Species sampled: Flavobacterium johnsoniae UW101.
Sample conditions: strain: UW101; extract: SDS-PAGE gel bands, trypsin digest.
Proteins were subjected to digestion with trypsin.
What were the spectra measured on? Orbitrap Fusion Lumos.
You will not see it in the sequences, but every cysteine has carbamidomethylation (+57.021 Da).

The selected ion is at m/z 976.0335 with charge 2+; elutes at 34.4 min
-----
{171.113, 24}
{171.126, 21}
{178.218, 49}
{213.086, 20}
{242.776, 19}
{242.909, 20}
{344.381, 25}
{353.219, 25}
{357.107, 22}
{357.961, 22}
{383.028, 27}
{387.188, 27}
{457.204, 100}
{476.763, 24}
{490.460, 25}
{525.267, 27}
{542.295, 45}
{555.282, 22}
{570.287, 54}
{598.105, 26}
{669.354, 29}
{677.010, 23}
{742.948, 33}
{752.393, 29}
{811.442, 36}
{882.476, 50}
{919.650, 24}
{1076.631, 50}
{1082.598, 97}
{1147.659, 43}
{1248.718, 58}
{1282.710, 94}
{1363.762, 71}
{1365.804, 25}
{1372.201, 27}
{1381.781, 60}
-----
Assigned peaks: 811.442 y8; 882.476 y9 +A; 1082.598 y11 +SL; 1282.710 y13 +TV; 1381.781 y14 +V; 457.204 b5; 570.287 b6 +I; 669.354 b7 +V; 1363.762 y14-H2O; 752.393 b8-H2O; 171.113 a2; 542.295 a6
Leading candidate: (+26)-TASNGIVTVSLAAGNHTIAK
Reliability: 35%
Precursor neutral mass: 1950.052 Da